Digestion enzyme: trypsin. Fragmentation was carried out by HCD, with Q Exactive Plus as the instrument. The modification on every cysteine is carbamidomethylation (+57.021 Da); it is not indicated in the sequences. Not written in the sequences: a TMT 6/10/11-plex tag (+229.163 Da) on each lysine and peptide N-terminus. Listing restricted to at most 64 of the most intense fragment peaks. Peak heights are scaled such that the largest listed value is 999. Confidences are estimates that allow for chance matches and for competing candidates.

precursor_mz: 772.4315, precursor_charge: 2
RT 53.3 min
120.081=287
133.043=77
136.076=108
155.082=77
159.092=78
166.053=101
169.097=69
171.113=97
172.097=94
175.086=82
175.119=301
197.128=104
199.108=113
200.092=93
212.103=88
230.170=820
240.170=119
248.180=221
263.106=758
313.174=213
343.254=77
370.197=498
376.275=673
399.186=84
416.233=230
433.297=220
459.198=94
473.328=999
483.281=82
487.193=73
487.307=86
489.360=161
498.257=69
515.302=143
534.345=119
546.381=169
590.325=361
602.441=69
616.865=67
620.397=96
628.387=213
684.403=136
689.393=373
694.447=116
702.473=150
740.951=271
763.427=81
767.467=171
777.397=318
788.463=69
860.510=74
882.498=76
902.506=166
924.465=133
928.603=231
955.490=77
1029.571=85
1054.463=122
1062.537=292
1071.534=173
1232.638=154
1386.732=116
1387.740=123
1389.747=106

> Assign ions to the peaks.
376.275 is y1 +K | 473.328 is y2 +P | 620.397 is y3 +F | 767.467 is y4 +F | 882.498 is y5 +D | 416.233 is b2 +GE | 515.302 is b3 +V | 777.397 is b5 +FD | 924.465 is b6 +F | 1071.534 is b7 +F | 487.307 is a3 | 763.427 is p-H2O^2 | 120.081 is immonium F | 230.170 is intact tag

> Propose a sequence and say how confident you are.
GEVFDFFPK 0.99

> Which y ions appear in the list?
y1, y2, y3, y4 and y5.

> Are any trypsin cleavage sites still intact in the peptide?
The peptide contains none.

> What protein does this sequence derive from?
Response regulator (E8L03_06705, A0ABX6NDJ0), residues 96 to 104 (other genes whose proteins hold it: 1).

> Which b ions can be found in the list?
b2, b3, b5, b6 and b7.